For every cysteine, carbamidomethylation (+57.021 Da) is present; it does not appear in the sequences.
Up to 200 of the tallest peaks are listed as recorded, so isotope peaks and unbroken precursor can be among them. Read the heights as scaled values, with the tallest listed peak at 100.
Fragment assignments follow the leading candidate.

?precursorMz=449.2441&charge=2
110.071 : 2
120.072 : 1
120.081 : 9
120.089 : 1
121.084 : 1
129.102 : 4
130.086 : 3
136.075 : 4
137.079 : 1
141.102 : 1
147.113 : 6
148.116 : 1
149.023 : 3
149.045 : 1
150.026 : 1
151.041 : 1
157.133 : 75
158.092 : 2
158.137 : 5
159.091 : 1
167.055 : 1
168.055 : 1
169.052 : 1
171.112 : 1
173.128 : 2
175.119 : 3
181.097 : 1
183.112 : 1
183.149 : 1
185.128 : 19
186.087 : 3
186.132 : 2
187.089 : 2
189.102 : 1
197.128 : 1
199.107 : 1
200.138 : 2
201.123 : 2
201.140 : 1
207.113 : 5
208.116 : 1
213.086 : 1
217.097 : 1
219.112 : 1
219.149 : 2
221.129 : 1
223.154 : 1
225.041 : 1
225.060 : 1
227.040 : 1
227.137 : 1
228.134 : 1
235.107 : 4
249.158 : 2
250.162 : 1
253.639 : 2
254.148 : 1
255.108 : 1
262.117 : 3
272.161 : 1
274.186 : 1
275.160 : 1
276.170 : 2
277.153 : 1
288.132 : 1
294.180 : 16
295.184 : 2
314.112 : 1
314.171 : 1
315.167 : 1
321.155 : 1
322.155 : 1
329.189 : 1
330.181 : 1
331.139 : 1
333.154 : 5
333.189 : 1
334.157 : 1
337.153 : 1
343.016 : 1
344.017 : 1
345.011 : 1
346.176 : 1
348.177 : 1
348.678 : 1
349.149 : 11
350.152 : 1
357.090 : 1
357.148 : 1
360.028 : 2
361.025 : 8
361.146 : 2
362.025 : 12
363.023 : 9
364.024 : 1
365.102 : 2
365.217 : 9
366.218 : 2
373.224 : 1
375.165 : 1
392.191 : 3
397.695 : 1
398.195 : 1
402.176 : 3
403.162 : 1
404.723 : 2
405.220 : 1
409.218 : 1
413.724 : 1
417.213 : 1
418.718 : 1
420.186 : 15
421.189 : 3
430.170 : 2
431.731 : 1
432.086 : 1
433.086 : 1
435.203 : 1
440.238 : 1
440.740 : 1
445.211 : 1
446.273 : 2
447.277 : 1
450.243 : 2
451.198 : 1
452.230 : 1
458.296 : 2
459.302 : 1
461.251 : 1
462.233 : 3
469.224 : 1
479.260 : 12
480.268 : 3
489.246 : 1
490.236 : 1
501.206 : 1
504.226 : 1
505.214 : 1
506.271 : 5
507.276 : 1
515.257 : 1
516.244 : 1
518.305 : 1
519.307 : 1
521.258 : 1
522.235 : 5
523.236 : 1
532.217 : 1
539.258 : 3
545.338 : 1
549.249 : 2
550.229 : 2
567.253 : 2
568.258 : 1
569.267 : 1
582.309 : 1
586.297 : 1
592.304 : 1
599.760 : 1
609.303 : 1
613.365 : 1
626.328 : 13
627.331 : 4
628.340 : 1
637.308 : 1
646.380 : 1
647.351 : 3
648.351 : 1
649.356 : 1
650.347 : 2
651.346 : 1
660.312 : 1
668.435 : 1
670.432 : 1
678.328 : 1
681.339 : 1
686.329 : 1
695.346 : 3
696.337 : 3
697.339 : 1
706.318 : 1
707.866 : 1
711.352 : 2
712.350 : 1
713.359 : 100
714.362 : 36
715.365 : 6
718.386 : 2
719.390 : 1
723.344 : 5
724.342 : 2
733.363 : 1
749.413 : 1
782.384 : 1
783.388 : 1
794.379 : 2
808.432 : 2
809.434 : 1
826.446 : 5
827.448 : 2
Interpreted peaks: y1 (147.113), y2 (294.180), y3 (365.217), y4 (479.260), y5 (626.328), y6 (713.359), y7 (826.446), y7 2+ (413.724), b2 (185.128), b3 (272.161), y1-H2O (129.102), y1-NH3 (130.086), y2-H2O (276.170), y2-NH3 (277.153), y4-H2O (461.251), y4-NH3 (462.233), y5-NH3 (609.303), y6-H2O (695.346), y6-NH3 (696.337), y6-H2O 2+ (348.177), y7-H2O (808.432), y7-H2O 2+ (404.723), b3-H2O (254.148), b5-H2O (515.257), b5-NH3 (516.244), b6-H2O (586.297), b7-H2O (733.363), a2 (157.133), precursor-H2O 2+ (440.238), NA-CO internal (158.092), LS-CO internal (173.128), LS-H2O internal (183.112), NA internal (186.087), LS internal (201.123), SF-CO internal (207.113), SF-H2O internal (217.097), AF internal (219.112), SF internal (235.107), FN internal (262.117), SFN-H2O internal (331.139), FNA internal (333.154), SFN internal (349.149), SFNA internal (420.186), immonium F (120.081), immonium F 13C (121.084), y1 13C (148.116), a2 13C (158.137), b2 13C (186.132), SF-CO internal 13C (208.116), y2 13C (295.184), FNA internal 13C (334.157), y6-H2O 2+ 13C (348.678), SFN internal 13C (350.152), y3 13C (366.218), SFNA internal 13C (421.189), precursor-H2O 2+ 13C (440.740), y4 13C (480.268), y5 13C (627.331), y5 13C2 (628.340), y6-NH3 13C (697.339), y6 13C (714.362), y6 13C2 (715.365), y7-H2O 13C (809.434), y7 13C (827.448)
First choice: ALSFNAFK
Est. probability: 99%
Molecular formula: C43H64N10O11 | Theoretical neutral mass: 896.4756 Da | Matched intensity: 72% | Source protein: Peroxisomal 2,4-dienoyl-CoA reductase [(3E)-enoyl-CoA-producing] (DECR2, Q9NUI1) | Protein positions: 124-131 | Organism: Homo sapiens | Neutral mass: 896.474 Da | Order taken from the database: none

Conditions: Sample organism: Homo sapiens. Fragmentation technique: HCD.